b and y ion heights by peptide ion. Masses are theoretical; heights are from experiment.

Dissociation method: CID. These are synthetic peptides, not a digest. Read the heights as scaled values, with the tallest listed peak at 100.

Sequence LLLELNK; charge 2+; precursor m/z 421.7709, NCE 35
147.113 3 y1
227.175 48 b2
261.156 43 y2
308.687 4 y5^2
340.259 8 b3
365.229 28 y6^2
374.240 40 y3
469.302 29 b4
503.282 9 y4
582.386 20 b5
616.366 100 y5
696.429 1 b6
729.451 6 y6

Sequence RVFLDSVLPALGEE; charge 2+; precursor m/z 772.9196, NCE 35
334.124 3 y3
447.209 4 y4
465.774 1 b8^2
514.300 2 b9^2
516.329 2 b4
518.246 1 y5
549.819 4 b10^2
606.361 8 b11^2
615.298 84 y6
631.356 3 b5
634.872 4 b12^2
699.393 15 b13^2
718.388 2 b6
728.383 23 y7
817.457 22 b7
827.451 1 y8
914.483 3 y9
930.541 100 b8
1027.594 1 b9
1029.510 2 y10
1098.631 10 b10
1211.715 15 b11
1268.736 4 b12

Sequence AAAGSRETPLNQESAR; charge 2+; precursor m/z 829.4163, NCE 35
246.156 1 y2
333.188 23 y3
372.685 2 b8^2
462.231 6 y4
514.273 16 b6
534.775 1 b11^2
572.783 4 y10^2
590.289 10 y5
598.805 4 b12^2
643.316 24 b7
650.834 2 y11^2
663.326 2 b13^2
694.350 4 y12^2
704.332 13 y6
722.861 6 y13^2
744.363 35 b8
758.379 8 y14^2
793.898 3 y15^2
817.416 5 y7
914.469 100 y8
954.500 19 b10
1015.517 48 y9
1068.543 16 b11
1144.559 35 y10
1196.602 13 b12
1325.644 41 b13
1412.676 4 b14
1483.714 15 b15

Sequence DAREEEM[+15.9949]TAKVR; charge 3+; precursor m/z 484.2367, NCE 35
175.119 14 y1
237.163 14 y4^2
274.187 36 y2
287.687 21 y5^2
343.172 14 b3
361.205 64 y6^2
365.654 7 b6^2
402.282 86 y3
439.171 14 b7^2
472.215 43 b4
473.319 93 y4
490.247 7 y8^2
554.769 7 y9^2
574.367 100 y5
601.258 64 b5
638.796 7 b11^2
730.300 100 b6
877.336 7 b7

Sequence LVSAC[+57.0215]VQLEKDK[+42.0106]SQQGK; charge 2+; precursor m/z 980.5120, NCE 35
332.193 7 y3
371.229 2 b4
460.251 3 y4
480.759 1 y8^2
531.260 7 b5
547.283 20 y5
601.822 2 y10^2
622.321 2 b11^2
630.328 6 b6
665.852 4 y11^2
707.374 2 b12^2
715.386 6 y12^2
717.389 55 y6
758.387 9 b7
795.401 19 y13^2
814.919 9 b14^2
830.920 26 y14^2
832.416 45 y7
871.471 16 b8
874.436 100 y15^2
878.949 7 b15^2
907.459 5 b16^2
923.970 13 y16^2
960.511 58 y8
1000.513 10 b9
1089.553 49 y9
1128.608 5 b10
1202.638 47 y10
1243.635 45 b11
1330.696 34 y11
1413.741 34 b12
1429.765 21 y12
1500.773 11 b13
1589.795 11 y13
1628.831 10 b14
1660.832 2 y14
1747.864 6 y15
1756.890 7 b15
1813.911 2 b16

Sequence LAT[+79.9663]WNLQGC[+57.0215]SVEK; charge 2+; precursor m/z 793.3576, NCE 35
276.155 6 y2
366.142 12 b3
375.224 4 y3
462.256 15 y4
517.750 1 y9^2
552.222 5 b4
610.790 5 y10^2
622.286 15 y5
666.265 10 b5
679.308 100 y6
701.297 3 y11^2
779.349 7 b6
807.367 40 y7
907.407 8 b7
920.451 41 y8
964.429 1 b8
1034.494 69 y9
1124.459 2 b9
1220.573 23 y10
1310.560 1 b11
1401.587 3 y11
1439.603 4 b12

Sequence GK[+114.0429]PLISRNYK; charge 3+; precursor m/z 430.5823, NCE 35
300.167 7 b2
390.722 1 y6^2
495.790 100 y8^2
572.317 1 b9^2
616.859 1 y9^2